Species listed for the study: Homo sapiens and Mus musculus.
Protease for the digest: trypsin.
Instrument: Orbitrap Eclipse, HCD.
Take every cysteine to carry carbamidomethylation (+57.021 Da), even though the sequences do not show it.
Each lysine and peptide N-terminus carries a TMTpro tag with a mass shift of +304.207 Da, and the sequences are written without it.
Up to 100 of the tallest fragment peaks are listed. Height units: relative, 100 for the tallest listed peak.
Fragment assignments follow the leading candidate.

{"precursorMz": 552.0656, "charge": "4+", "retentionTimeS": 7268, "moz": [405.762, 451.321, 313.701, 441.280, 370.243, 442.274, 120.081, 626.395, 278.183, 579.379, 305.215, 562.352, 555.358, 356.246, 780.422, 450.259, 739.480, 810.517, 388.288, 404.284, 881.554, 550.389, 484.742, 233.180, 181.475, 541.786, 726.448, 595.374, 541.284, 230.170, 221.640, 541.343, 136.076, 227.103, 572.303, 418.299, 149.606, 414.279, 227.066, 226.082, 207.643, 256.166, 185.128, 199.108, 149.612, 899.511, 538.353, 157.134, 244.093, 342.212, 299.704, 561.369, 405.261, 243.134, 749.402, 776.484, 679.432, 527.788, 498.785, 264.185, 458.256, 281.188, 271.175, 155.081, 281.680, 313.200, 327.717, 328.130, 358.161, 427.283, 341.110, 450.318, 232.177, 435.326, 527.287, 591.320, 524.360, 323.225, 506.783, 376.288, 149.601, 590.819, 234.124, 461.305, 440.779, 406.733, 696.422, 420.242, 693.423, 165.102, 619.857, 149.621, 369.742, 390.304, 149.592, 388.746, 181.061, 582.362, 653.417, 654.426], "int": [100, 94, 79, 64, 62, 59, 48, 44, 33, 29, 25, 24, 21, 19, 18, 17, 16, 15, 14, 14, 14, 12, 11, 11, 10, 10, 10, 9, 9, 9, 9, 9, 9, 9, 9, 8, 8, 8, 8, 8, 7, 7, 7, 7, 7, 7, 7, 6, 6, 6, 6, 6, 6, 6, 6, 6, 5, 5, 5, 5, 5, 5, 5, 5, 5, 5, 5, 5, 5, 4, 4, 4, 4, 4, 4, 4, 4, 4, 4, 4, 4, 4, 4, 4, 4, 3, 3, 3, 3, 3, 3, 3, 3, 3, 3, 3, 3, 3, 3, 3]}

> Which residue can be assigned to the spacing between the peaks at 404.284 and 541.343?
The interval measures 137.059 and matches histidine (H), residue mass 137.059.

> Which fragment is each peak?
451.32 [y1 +K], 538.35 [y2 +S], 595.37 [y3 +G], 696.42 [y4 +T], 405.26 [y5(2+) +L], 404.28 [b1 +V], 541.34 [b2 +H], 271.18 [b2(2+)], 654.43 [b3 +L], 327.72 [b3(2+)], 899.51 [b5 +MN], 450.26 [b5(2+)], 498.79 [b6(2+) +P], 572.30 [b7(2+) +M[Oxidation]], 376.29 [a1], 305.22 [intact tag]

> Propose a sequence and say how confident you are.
VHLMNPM[Oxidation]VPGLTGSK
Estimated confidence: 95%
Runners-up: none

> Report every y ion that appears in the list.
y1, y2, y3, y4 and y5.

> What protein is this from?
Tyrosine--tRNA ligase, cytoplasmic (YARS1, P54577, Homo sapiens), residues 208 to 222 (shared; other genes: 1).

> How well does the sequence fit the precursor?
The error is +1.2 ppm, given a calculated m/z of 552.0649.